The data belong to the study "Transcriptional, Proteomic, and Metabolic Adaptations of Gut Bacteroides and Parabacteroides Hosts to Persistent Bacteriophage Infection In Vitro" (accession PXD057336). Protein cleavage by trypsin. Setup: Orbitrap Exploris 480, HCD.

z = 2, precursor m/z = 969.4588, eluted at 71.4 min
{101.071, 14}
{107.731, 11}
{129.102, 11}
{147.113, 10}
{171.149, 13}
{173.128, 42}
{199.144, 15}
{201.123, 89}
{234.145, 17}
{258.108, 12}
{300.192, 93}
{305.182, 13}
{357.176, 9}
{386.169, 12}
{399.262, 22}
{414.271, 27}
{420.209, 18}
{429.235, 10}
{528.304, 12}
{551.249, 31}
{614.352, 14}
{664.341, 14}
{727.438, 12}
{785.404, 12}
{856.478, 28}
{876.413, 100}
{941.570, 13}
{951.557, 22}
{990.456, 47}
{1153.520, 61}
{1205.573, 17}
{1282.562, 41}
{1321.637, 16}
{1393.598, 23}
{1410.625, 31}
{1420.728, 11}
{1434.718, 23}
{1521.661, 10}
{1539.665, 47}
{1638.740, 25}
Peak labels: y8 = 876.413, b3 = 300.192, b2 = 201.123, y10 = 1153.520, y9 = 990.456, y13 = 1539.665, a2 = 173.128, y11 = 1282.562, y12 = 1410.625, y5 = 551.249, y14 = 1638.740, y12-17 = 1393.598, b4 = 399.262, y4 = 420.209, y2 = 234.145, int. VV = 199.144, imm Q = 101.071, y3 = 305.182, int. VV-28 = 171.149, b7 = 785.404, int. EQ = 258.108, b5 = 528.304, y1-18 = 129.102, y13-18 = 1521.661, y1 = 147.113, int. VEQ = 357.176
Putative peptide: TVVVEQEYNPDIMDASK
Confidence in the match: 99%
Other contenders: none found
Mods: none
Mass error: -3.0 ppm
Explained intensity: 78%
Bond coverage: 13 of 16
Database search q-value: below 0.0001
Precursor neutral mass: 1936.903 Da
Order not shown by the fragments: T1-V2, P10-I12